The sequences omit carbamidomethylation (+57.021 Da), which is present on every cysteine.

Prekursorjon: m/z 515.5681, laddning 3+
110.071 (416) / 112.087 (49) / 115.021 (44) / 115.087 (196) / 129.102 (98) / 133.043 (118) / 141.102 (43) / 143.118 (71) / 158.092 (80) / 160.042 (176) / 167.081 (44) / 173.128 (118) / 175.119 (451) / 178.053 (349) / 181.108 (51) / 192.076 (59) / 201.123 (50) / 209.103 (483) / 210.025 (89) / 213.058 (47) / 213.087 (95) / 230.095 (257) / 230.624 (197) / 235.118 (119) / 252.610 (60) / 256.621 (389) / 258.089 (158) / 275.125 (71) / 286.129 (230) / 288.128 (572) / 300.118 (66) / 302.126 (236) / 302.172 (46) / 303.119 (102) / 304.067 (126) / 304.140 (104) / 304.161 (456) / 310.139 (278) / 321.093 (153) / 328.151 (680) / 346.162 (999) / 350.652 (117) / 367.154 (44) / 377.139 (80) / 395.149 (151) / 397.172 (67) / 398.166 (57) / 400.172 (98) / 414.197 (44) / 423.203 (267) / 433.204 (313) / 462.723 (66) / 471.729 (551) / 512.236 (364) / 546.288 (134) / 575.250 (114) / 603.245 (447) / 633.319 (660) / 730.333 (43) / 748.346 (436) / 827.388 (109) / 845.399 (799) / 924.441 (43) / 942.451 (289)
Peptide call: AHHPCPPDSIEER (near certain, 99%)
PTMs: only the fixed ones
Molecular formula: C64H97N21O22S
Theoretical neutral mass: 1543.6838 Da
Intensity explained: 72%
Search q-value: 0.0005
Measured neutral mass: 1543.682 Da
Order taken from the database: A1-H2, P4-C5
Fragment matches:
110.071 (416) = imm(H) / 112.087 (49) = imm(R-NH3) / 115.021 (44) = none / 115.087 (196) = none / 129.102 (98) = none / 133.043 (118) = imm(C(cam)) / 141.102 (43) = none / 143.118 (71) = none / 158.092 (80) = y1-NH3 / 160.042 (176) = none / 167.081 (44) = none / 173.128 (118) = internal SI-CO / 175.119 (451) = y1 / 178.053 (349) = none / 181.108 (51) = a2 / 192.076 (59) = none / 201.123 (50) = internal SI / 209.103 (483) = b2 / 210.025 (89) = none / 213.058 (47) = none / 213.087 (95) = internal PD / 230.095 (257) = internal PC-CO / 230.624 (197) = none / 235.118 (119) = internal HP / 252.610 (60) = none / 256.621 (389) = none / 258.089 (158) = internal PC / 275.125 (71) = internal HH / 286.129 (230) = none / 288.128 (572) = none / 300.118 (66) = internal PDS / 302.126 (236) = b5^2+ / 302.172 (46) = none / 303.119 (102) = none / 304.067 (126) = none / 304.140 (104) = none / 304.161 (456) = y2 / 310.139 (278) = internal PPD / 321.093 (153) = none / 328.151 (680) = b3-H2O / 346.162 (999) = b3 / 350.652 (117) = b6^2+ / 367.154 (44) = none / 377.139 (80) = none / 395.149 (151) = internal HPC / 397.172 (67) = internal PPDS / 398.166 (57) = none / 400.172 (98) = none / 414.197 (44) = y7-H2O^2+ / 423.203 (267) = y7^2+ / 433.204 (313) = y3 / 462.723 (66) = y8-H2O^2+ / 471.729 (551) = y8^2+ / 512.236 (364) = none / 546.288 (134) = y4 / 575.250 (114) = a5 / 603.245 (447) = b5 / 633.319 (660) = y5 / 730.333 (43) = y6-H2O / 748.346 (436) = y6 / 827.388 (109) = y7-H2O / 845.399 (799) = y7 / 924.441 (43) = y8-H2O / 942.451 (289) = y8

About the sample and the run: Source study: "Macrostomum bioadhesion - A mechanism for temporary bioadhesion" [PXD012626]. The biological material was derived from Macrostomum lignano. The sample: strain: DV1; material: adhesive footprints. Protein digestion was performed with trypsin. MS instrument: Q Exactive | fragmentation: HCD.